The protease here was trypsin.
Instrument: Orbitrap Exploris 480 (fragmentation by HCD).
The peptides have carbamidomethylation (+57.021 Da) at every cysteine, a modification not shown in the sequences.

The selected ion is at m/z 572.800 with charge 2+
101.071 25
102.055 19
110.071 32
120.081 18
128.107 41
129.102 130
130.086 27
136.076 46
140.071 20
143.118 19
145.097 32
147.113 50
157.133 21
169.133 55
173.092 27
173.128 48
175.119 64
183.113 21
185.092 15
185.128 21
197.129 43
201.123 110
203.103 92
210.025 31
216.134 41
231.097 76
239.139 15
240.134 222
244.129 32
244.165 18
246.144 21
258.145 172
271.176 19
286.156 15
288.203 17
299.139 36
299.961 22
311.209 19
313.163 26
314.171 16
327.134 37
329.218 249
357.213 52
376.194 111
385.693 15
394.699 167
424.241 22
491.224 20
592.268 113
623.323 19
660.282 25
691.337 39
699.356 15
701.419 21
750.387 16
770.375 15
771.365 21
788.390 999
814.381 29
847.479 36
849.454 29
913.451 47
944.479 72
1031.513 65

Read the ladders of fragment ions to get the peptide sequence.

In neutral form, the 2+ precursor at m/z 572.800 has a mass of 1143.585 Da.

For the y series, read from the C-terminus and start from water plus a proton (19.018):
y1 175.119: +156.101 = R
y 376.194: +201.075 = maybe N + S; order not shown
y 491.224: +115.030 = D
y 592.268: +101.044 = T
y 691.337: +99.069 = V
y 788.390: +97.053 = P
y 944.479: +156.089 = maybe R, or G + V; order not shown
y 1031.513: +87.034 = S
What is left from the last y ion to MH+: 113.08 = L/I

Stepping through the b ions from the N-terminus, beginning from a proton (1.007):
b2 201.123: +200.116 = maybe L/I + S, or T + V; order not shown
b3 258.145: +57.022 = G
b4 357.213: +99.068 = V

Result: LSGVPVTD<201.075>R, incomplete where a mass is shown. Read L as L or I.

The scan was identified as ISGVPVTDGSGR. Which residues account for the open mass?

Gap 201.075 -> GSG (201.075)
The peptide's calculated mass is 1143.588 Da.

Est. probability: 99%
Fragment assignments: 788.390 y8 | 329.218 a4 | 240.134 b3-H2O | 258.145 b3 | 394.699 y8 2+ | 592.268 y6 | 376.194 y4 | 201.123 b2 | 944.479 y10 | 1031.513 y11 | 175.119 y1 | 169.133 internal VP-CO | 357.213 b4 | 173.128 a2 | 197.129 internal VP | 691.337 y7 | 244.129 internal SGV | 183.113 b2-H2O | 771.365 y8-NH3 | 491.224 y5 | 770.375 y8-H2O | 385.693 y8-H2O 2+